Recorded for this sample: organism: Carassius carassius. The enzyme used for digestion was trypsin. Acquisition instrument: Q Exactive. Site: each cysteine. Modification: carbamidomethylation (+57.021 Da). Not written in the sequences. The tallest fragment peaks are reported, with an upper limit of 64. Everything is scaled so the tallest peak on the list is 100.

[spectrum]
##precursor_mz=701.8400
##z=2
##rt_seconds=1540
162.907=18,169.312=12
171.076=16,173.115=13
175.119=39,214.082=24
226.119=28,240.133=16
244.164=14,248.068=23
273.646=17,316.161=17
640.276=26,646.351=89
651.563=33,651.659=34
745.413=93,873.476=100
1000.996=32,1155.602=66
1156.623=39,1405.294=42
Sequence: SCGPQQVQETIR (90%)
Elemental formula: C56H95N19O21S
Precursor error: -1.2 ppm
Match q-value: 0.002
Cleavage: one end was not made by the enzyme
Labelled peaks: 175.119 (y1) | 226.119 (internal PQ) | 248.068 (b2) | 646.351 (y5) | 745.413 (y6) | 873.476 (y7) | 1155.602 (y10)